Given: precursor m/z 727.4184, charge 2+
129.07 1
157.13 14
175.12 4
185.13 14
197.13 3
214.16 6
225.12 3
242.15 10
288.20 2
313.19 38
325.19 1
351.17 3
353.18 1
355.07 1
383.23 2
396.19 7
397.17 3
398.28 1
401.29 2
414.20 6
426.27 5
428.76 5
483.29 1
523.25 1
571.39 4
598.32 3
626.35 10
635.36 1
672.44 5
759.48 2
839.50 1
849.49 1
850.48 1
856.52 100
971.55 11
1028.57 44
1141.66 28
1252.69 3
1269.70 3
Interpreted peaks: 157.13 -> a2 | 175.12 -> y1 | 185.13 -> b2 | 214.16 -> internal LQ-CO | 242.15 -> internal LQ | 288.20 -> y2 | 313.19 -> b3 | 398.28 -> a4 | 401.29 -> y3 | 414.20 -> internal QLGD | 426.27 -> b4 | 428.76 -> y8++ | 483.29 -> b5 | 571.39 -> y5 | 598.32 -> b6 | 626.35 -> y12-H2O++ | 635.36 -> y12++ | 672.44 -> y6 | 759.48 -> y7 | 839.50 -> y8-NH3 | 856.52 -> y8 | 971.55 -> y9 | 1028.57 -> y10 | 1141.66 -> y11 | 1252.69 -> y12-NH3 | 1269.70 -> y12
Rank 1: ALQLGDPSTGLLIR
Chance of being right: 0.99
Formula: C64H112N18O20
Calculated monoisotopic mass: 1452.8300 Da
Intensity explained: 92%
Taxon: Homo sapiens
Observed mass: 1452.822 Da
Order not fixed by the main ion series: A1-L2, G10-L11

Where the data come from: Sampled organism(s): Homo sapiens. Fragmented by HCD.